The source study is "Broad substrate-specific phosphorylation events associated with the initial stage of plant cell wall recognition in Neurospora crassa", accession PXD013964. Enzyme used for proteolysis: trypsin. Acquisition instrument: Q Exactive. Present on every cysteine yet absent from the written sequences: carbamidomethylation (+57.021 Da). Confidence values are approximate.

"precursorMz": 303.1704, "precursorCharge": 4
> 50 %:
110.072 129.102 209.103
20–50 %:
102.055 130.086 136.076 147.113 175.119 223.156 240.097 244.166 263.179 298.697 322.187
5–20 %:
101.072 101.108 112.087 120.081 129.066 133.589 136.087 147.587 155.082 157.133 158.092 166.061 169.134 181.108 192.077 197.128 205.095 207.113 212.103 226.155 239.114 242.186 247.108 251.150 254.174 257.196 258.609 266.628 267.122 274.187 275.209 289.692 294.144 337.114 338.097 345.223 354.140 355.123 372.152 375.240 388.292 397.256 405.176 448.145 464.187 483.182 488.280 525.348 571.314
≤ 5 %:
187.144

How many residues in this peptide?
Its length is 10 residues.

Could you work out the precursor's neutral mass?
Neutral mass: 1208.652 Da; formula: (m/z − 1.00728) × 4.

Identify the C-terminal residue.
Lysine, written K.

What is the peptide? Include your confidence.
QQDEIAHIKK, 99%

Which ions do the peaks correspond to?
147.11 y1, 275.21 y2, 388.29 y3, 525.35 y4, 263.18 y4(2+), 298.70 y5(2+), 372.15 b3, 129.10 y1-18, 130.09 y1-17, 257.20 y2-18, 239.11 b2-18, 240.10 b2-17, 354.14 b3-18, 355.12 b3-17, 483.18 b4-18, 101.07 a1, 322.19 internal IAH, 101.11 immonium K, 102.06 immonium E, 110.07 immonium H

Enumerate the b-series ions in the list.
b3.

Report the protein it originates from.
ATP-binding cassette sub-family F member 2 (NCU08920, Q1K670), residues 328 to 337.